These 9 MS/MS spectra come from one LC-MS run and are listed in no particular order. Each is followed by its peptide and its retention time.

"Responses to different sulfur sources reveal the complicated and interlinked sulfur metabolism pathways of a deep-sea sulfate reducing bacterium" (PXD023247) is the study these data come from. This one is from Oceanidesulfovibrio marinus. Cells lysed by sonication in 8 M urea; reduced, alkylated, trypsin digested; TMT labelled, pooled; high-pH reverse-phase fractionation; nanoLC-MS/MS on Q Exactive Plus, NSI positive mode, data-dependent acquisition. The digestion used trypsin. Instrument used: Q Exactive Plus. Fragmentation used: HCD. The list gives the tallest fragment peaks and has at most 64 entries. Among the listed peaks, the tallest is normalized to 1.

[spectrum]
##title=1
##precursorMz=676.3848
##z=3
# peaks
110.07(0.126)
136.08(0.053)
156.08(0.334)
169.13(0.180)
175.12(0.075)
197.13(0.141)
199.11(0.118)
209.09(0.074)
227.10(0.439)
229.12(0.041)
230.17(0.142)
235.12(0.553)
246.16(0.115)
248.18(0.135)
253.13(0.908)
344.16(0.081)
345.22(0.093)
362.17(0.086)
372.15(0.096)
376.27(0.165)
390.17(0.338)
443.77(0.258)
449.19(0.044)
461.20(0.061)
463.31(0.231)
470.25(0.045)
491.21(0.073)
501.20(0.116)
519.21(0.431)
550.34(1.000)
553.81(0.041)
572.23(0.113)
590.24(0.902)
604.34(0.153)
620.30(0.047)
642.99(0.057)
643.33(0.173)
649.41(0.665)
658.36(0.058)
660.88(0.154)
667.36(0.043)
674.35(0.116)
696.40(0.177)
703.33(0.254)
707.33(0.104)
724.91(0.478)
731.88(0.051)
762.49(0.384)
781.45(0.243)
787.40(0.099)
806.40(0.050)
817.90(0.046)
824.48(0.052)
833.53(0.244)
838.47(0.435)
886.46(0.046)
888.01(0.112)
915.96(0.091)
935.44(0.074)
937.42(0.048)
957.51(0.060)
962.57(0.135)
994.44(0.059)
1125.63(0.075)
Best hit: [+229.1629]-SK[+229.1629]PDGYTIAGINVPH, very strong
Identified fragments: y1 (156.08) | y2 (253.13) | b4++ (443.77) | b6++ (553.81) | b7++ (604.34) | b8++ (660.88) | b9++ (696.40) | b10++ (724.91) | b11++ (781.45) | b12++ (838.47) | b13++ (888.01) | y2-H2O (235.12) | y12-NH3++ (620.30) | immonium H (110.07) | immonium Y (136.08) | whole tag (230.17)
Elution time: 35.3 minutes

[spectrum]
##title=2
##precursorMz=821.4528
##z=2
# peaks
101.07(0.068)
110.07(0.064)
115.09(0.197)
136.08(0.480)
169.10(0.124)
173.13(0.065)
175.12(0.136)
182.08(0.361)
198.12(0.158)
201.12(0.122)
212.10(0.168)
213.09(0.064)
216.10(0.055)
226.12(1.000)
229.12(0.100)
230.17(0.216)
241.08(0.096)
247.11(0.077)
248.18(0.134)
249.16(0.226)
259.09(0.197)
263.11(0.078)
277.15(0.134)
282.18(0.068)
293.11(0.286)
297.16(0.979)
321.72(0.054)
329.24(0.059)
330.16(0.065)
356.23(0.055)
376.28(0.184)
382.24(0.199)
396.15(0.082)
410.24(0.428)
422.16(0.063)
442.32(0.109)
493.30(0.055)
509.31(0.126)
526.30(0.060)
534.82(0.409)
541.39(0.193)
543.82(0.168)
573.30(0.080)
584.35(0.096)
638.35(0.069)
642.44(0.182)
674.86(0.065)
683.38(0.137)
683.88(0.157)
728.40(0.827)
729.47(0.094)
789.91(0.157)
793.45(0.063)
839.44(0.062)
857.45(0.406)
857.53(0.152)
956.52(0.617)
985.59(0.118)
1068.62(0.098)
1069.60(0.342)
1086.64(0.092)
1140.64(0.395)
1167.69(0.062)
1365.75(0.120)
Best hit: YLPQAIVEPGNLTAR, very strong
Identified fragments: y1 (175.12) | y7 (728.40) | y8 (857.45) | y9 (956.52) | y10 (1069.60) | y11 (1140.64) | y13 (1365.75) | y13++ (683.38) | b2 (277.15) | b5 (573.30) | y8-H2O (839.44) | y13-NH3++ (674.86) | a2 (249.16) | PQA internal (297.16) | LPQA internal (410.24) | PQAIV internal (509.31) | PQAIVE internal (638.35) | immonium Q (101.07) | immonium Y (136.08) | y13++ isotope (683.88)
Elution time: 36.9 minutes

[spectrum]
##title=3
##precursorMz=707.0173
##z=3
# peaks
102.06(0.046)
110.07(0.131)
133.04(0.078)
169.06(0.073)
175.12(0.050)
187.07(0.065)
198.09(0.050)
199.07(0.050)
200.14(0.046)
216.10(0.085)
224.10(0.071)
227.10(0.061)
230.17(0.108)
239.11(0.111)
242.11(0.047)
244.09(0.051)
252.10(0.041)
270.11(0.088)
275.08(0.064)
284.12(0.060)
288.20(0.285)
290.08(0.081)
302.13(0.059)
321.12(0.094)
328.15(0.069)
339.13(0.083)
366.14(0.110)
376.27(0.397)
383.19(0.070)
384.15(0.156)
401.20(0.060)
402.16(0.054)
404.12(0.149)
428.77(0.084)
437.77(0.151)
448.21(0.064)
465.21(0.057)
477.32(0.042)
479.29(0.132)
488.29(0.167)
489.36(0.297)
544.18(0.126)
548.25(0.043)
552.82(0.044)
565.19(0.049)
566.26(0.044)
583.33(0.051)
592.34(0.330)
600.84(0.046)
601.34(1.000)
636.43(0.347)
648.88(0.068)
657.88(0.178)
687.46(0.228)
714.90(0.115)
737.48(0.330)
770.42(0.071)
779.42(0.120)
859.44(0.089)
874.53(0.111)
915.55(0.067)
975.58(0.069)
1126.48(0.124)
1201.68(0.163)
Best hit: EGTNC[+57.0215]ENLPETHTFLK[+229.1629], very strong
Identified fragments: y1 (376.27) | y2 (489.36) | y3 (636.43) | y4 (737.48) | y5 (874.53) | y5++ (437.77) | y6 (975.58) | y6++ (488.29) | y7++ (552.82) | y8 (1201.68) | y8++ (601.34) | y9++ (657.88) | y10++ (714.90) | y11++ (779.42) | y12++ (859.44) | b2 (187.07) | b4 (402.16) | y5-H2O++ (428.77) | y6-H2O++ (479.29) | y8-H2O++ (592.34) | y9-H2O++ (648.88) | y11-H2O++ (770.42) | b2-H2O (169.06) | b3-H2O (270.11) | b4-H2O (384.15) | b5-H2O (544.18) | a1 (102.06) | TN-H2O internal (198.09) | TN internal (216.10) | PE internal (227.10) | TH internal (239.11) | EN internal (244.09) | NC[+57.0215] internal (275.08) | C[+57.0215]E internal (290.08) | PET internal (328.15) | NC[+57.0215]E internal (404.12) | PETH internal (465.21) | PETHT internal (566.26) | immonium H (110.07) | immonium C(cam) (133.04) | whole tag (230.17)
Elution time: 28.5 minutes

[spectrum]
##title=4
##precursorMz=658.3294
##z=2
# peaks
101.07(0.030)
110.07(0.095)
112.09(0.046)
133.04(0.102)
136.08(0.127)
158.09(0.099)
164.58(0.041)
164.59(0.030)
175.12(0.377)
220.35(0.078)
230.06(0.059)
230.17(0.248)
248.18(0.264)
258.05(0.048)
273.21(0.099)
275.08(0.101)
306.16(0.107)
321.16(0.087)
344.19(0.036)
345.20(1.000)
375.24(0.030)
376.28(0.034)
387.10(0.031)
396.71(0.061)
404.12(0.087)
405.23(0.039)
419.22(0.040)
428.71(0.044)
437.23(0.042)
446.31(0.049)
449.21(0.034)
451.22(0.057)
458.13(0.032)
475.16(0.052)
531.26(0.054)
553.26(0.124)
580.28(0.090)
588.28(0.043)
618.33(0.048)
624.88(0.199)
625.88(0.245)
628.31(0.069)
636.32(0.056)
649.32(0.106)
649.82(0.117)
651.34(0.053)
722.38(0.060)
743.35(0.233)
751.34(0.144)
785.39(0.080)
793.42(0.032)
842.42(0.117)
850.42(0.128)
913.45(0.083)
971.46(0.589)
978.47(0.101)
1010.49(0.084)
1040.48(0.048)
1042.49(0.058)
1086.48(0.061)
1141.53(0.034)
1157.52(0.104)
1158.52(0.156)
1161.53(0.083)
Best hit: [+229.1629]-N[+0.9840]GEGYVQYR, very strong
Identified fragments: y1 (175.12) | y6 (785.39) | y8 (971.46) | b1 (345.20) | b3 (531.26) | b4 (588.28) | b5 (751.34) | b6 (850.42) | b7 (978.47) | b8 (1141.53) | y1-NH3 (158.09) | y2-NH3 (321.16) | y3-NH3 (449.21) | p-H2O++ (649.32) | p-NH3++ (649.82) | immonium Q (101.07) | immonium R-NH3 (112.09) | immonium Y (136.08) | whole tag (230.17)
Elution time: 17.4 minutes

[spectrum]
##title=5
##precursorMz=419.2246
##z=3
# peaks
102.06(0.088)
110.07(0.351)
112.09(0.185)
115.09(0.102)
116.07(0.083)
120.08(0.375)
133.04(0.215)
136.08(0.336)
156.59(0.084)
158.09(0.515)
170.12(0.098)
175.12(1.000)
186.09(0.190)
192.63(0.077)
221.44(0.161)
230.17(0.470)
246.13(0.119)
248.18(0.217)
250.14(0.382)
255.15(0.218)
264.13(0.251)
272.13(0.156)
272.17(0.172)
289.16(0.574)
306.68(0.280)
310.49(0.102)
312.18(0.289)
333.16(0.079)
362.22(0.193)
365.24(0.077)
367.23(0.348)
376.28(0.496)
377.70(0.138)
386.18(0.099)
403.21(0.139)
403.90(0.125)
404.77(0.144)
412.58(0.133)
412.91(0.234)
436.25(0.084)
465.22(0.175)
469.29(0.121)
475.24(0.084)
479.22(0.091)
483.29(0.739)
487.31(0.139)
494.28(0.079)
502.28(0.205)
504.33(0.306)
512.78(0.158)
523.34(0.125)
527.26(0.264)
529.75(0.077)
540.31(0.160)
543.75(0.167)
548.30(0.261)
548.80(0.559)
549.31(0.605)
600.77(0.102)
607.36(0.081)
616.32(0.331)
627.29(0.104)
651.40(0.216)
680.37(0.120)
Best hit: [+229.1629]-HC[+57.0215]INVMPR, very strong
Identified fragments: y1 (175.12) | y2 (272.17) | y3 (403.21) | y4 (502.28) | y5 (616.32) | b1 (367.23) | b2 (527.26) | b2++ (264.13) | b4++ (377.70) | y1-NH3 (158.09) | y2-NH3 (255.15) | y3-NH3 (386.18) | immonium H (110.07) | immonium R-NH3 (112.09) | immonium C(cam) (133.04) | whole tag (230.17)
Elution time: 17.2 minutes

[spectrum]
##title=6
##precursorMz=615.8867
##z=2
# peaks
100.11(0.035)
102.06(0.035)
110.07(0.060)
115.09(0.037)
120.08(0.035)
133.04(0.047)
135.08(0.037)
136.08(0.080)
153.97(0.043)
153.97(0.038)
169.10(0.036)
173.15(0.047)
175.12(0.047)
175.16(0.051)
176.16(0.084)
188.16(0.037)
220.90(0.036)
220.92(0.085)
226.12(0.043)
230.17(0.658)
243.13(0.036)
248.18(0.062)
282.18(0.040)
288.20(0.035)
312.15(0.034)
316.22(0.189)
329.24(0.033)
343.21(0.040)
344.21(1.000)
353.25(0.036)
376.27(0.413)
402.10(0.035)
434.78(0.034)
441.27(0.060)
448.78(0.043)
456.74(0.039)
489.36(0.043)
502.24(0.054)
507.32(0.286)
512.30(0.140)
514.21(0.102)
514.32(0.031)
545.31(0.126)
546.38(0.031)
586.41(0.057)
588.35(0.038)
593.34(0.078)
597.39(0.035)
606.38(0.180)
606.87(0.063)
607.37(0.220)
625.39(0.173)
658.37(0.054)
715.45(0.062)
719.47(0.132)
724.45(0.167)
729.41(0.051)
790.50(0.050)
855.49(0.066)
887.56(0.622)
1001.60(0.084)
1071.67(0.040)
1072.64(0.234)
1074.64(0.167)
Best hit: [+229.1629]-NPALVMK[+229.1629], very strong
Identified fragments: y1 (376.27) | y2 (507.32) | y3 (606.38) | y4 (719.47) | y5 (790.50) | y6 (887.56) | b1 (344.21) | b2 (441.27) | b3 (512.30) | b4 (625.39) | b5 (724.45) | b6 (855.49) | a1 (316.22) | a4 (597.39) | p-H2O++ (606.87) | p-NH3++ (607.37) | PA internal (169.10) | PAL internal (282.18) | whole tag (230.17)
Elution time: 32.7 minutes

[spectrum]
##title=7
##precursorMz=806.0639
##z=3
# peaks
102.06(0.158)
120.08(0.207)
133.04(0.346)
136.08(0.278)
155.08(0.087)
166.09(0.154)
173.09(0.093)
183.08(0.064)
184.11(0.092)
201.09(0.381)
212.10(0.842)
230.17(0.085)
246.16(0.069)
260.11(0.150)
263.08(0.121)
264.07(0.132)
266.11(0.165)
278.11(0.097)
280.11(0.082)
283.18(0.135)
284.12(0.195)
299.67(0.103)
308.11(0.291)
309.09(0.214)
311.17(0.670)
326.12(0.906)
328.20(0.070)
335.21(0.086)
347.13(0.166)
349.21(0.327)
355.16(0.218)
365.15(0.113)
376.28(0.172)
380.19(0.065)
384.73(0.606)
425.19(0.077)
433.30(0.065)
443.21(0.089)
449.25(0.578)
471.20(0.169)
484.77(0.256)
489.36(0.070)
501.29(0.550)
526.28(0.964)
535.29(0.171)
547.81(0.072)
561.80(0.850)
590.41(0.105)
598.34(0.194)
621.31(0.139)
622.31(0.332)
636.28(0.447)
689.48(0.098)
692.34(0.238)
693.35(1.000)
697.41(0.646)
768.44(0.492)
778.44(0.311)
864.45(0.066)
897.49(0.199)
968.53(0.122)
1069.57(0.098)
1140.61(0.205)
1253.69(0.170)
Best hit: [+229.1629]-GVDPVAEATAIYNSYPNVC[+57.0215]F, very strong
Identified fragments: y1 (166.09) | y2 (326.12) | y3 (425.19) | y5 (636.28) | b3 (501.29) | b4 (598.34) | b5 (697.41) | b6 (768.44) | b7 (897.49) | b8 (968.53) | b9 (1069.57) | b10 (1140.61) | b11 (1253.69) | y2-H2O (308.11) | PNV internal (311.17) | YNS-H2O internal (347.13) | YNS internal (365.15) | PNVC[+57.0215] internal (471.20) | immonium E (102.06) | immonium F (120.08) | immonium C(cam) (133.04) | immonium Y (136.08) | whole tag (230.17)
Elution time: 56.9 minutes

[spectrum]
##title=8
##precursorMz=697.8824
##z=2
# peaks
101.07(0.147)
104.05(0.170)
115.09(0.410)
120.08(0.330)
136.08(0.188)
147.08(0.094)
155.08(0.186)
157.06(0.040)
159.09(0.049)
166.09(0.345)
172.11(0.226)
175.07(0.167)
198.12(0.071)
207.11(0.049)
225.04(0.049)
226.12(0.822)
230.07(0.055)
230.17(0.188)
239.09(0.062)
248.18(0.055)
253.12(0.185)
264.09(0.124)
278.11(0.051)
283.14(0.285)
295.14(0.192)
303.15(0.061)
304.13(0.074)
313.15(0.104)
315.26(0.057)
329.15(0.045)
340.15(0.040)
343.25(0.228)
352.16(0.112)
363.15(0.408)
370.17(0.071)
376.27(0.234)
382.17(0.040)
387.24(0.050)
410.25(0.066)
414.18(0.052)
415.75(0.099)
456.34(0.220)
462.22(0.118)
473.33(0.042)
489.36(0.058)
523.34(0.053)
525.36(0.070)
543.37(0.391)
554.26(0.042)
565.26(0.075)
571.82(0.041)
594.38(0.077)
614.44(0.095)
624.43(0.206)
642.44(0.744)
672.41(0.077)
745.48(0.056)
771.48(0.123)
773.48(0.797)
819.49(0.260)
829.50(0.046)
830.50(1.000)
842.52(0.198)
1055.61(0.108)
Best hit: [+229.1629]-ILSVMGPQSSF, very strong
Identified fragments: y1 (166.09) | y2 (253.12) | y3 (340.15) | y5 (565.26) | b1 (343.25) | b2 (456.34) | b3 (543.37) | b4 (642.44) | b5 (773.48) | b6 (830.50) | b8 (1055.61) | b3-H2O (525.36) | b4-H2O (624.43) | a1 (315.26) | a4 (614.44) | a5 (745.48) | SS-CO internal (147.08) | GP internal (155.08) | SS-H2O internal (157.06) | SS internal (175.07) | PQ-CO internal (198.12) | PQ internal (226.12) | GPQ internal (283.14) | PQS-H2O internal (295.14) | PQS internal (313.15) | GPQS internal (370.17) | MGPQ internal (414.18) | immonium Q (101.07) | immonium M (104.05) | immonium F (120.08) | whole tag (230.17)
Elution time: 54.5 minutes

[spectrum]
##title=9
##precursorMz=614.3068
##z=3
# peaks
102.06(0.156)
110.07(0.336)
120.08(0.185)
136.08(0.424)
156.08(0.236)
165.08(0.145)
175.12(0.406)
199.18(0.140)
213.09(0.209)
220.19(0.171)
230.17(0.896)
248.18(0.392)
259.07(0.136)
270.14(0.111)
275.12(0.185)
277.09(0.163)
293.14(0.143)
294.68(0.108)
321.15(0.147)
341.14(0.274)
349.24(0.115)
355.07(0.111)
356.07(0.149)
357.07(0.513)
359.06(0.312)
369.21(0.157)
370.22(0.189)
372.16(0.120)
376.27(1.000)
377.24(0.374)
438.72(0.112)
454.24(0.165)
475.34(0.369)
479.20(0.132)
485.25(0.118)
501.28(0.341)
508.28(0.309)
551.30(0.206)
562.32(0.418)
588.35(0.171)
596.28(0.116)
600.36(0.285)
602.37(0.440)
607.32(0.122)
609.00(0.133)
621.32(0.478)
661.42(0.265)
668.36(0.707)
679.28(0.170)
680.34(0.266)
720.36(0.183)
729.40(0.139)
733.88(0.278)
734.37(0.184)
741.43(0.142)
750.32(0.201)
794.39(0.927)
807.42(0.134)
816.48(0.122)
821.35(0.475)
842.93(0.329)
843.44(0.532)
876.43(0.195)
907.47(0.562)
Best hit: [+229.1629]-GTYENLIAAAEGEHH, very strong
Identified fragments: y1 (156.08) | y2 (293.14) | y4 (479.20) | y6 (679.28) | y7 (750.32) | y8 (821.35) | b3 (551.30) | b4 (680.34) | b5 (794.39) | b6 (907.47) | y2-H2O (275.12) | immonium E (102.06) | immonium H (110.07) | immonium Y (136.08) | whole tag (230.17)
Elution time: 35.9 minutes